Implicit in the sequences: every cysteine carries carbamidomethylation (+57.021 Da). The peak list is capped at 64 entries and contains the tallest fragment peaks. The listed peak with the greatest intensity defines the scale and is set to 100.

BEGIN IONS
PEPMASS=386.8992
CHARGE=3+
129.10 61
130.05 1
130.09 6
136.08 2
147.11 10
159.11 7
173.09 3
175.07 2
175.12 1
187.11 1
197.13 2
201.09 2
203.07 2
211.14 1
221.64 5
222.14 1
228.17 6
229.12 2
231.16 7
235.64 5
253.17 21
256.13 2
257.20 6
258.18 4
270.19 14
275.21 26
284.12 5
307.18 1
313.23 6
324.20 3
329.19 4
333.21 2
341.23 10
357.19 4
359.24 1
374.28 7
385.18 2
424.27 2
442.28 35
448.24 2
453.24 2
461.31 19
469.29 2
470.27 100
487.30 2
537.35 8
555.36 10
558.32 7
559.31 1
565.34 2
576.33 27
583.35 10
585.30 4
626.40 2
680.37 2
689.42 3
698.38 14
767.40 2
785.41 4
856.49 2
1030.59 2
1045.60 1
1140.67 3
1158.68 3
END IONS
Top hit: LRAEIDSVKK [firm, 99%]
Molecular formula: C50H91N15O16
Monoisotopic mass: 1157.6768 Da
Mass error: -0.9 ppm
Bond coverage: 9 of 9
Order taken from the database: none
Fragment assignments:
  129.10 y1-H2O
  130.09 y1-NH3
  147.11 y1
  159.11 internal SV-CO
  173.09 internal AE-CO
  175.07 internal DS-CO
  187.11 internal SV
  201.09 internal AE
  203.07 internal DS
  228.17 internal VK
  229.12 internal ID
  231.16 y4++
  235.64 b4++
  253.17 b2-NH3
  257.20 y2-H2O
  258.18 y2-NH3
  270.19 b2
  275.21 y2
  313.23 a3
  324.20 b3-NH3
  341.23 b3
  357.19 internal RAE
  374.28 y3
  442.28 a4
  453.24 b4-NH3
  461.31 y4
  470.27 b4
  555.36 a5
  558.32 y5-H2O
  559.31 y5-NH3
  565.34 b5-H2O
  576.33 y5
  583.35 b5
  680.37 b6-H2O
  689.42 y6
  698.38 b6
  767.40 b7-H2O
  785.41 b7
  1045.60 y9
  1158.68 prec

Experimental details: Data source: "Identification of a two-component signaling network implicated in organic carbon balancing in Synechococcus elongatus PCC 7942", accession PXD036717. Taxonomy: Synechococcus elongatus PCC 7942 = FACHB-805. APEX2 proximity labeling with biotin phenol and H2O2, streptavidin enrichment, SDS-PAGE, in-gel trypsin digestion; nanoLC C18 with Easy-nLC 1000, Q Exactive, top-15 DDA with HCD. Conditions of this sample: strain: PCC 7942; material: cells; genotype: sucrose export strain (CscB-SPS); extract: streptavidin-enriched biotinylated proteins; comparison: RpaA-APEX2 bait versus parent strain without fusion. Peptides were generated by digestion with trypsin. The instrument used was Q Exactive. Fragment peaks have been charge-reduced to 1+ wherever their charge could be determined.